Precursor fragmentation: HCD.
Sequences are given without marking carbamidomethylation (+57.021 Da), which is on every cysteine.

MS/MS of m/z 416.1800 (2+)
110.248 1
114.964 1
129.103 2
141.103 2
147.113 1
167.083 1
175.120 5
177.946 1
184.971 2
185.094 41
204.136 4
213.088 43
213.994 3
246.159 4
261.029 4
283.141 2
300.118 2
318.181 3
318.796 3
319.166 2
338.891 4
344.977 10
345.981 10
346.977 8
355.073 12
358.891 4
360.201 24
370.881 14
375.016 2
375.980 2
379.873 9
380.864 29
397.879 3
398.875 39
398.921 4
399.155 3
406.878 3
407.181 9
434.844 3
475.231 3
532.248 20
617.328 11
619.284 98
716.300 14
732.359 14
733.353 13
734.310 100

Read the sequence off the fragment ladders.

Given a precursor m/z of 416.1800 and a charge of 2+, the neutral mass equals 830.345 Da.

y series read C-terminus first; origin at water plus a proton (19.018):
y1 175.120: +156.102 = R
y2 246.159: +71.039 = A
y3 360.201: +114.042 = N
y4 475.231: +115.030 = D
y5 532.248: +57.017 = G
y6 619.284: +87.036 = S
y7 734.310: +115.026 = D
Last y ion to whole peptide (MH+): 97.04 = P

From a start of one proton (1.007), the b ions read from the N-terminal end:
b2 213.088: +212.081 = a gap that fits D + P (order open)
b3 300.118: +87.030 = S

Match = PDSGDNAR, mass (calc.) = 830.352 Da.

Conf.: 0.90
Marked peaks: 734.31 (y7); 619.28 (y6); 213.09 (b2); 185.09 (a2); 360.20 (y3); 532.25 (y5); 716.30 (y7-H2O); 407.18 (prec-H2O++); 175.12 (y1); 246.16 (y2); 475.23 (y4); 300.12 (b3)
Another precursor seems to contribute: PDEGINGK, charge 2, m/z 415.21; its peaks: 147.11 (y1); 204.14 (y2); 318.18 (y3); 399.16 (b4); 617.33 (y6); 732.36 (y7)